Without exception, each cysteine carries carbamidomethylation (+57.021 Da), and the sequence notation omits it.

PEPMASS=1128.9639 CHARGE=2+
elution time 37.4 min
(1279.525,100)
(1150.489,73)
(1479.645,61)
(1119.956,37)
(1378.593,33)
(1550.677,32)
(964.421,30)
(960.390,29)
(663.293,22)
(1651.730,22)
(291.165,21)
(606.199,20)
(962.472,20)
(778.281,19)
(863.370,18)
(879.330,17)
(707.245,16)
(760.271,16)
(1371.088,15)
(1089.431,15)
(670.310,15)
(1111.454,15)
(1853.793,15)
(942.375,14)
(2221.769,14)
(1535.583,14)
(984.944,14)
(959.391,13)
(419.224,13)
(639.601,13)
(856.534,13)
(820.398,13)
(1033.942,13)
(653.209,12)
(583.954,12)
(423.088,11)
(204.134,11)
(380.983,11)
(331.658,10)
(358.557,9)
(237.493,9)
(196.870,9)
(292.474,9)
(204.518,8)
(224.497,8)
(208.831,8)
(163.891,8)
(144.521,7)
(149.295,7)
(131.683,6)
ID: GN(+0.98)GSSSDTATVEGETAEDEQSGK [90%]
Elemental formula: C86H137N25O46; Precursor mass error: -0.8 ppm; Bonds covered: 13 of 22; Observed mass: 2255.913 Da; Order not fixed by the main ion series: G1-S5, S6-D7, G13-E14, A16-E17, D18-E19, G22-K23
Annotated peaks: 204.134 [y2+]; 291.165 [y3+]; 419.224 [y4+]; 663.293 [y6+]; 863.370 [y8+]; 964.421 [y9+]; 1150.489 [y11+]; 1279.525 [y12+]; 1378.593 [y13+]; 1479.645 [y14+]; 1550.677 [y15+]; 1651.730 [y16+]; 1853.793 [y18+]; 606.199 [b7+]; 707.245 [b8+]; 778.281 [b9+]; 879.330 [b10+]; 1033.942 [y21-H2O++]; 760.271 [b9-H2O+]; 960.390 [b11-H2O+]; 1089.431 [b12-H2O+]; 1119.956 [parent-H2O++]

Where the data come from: The digestion used trypsin. MS/MS acquired on Q Exactive HF.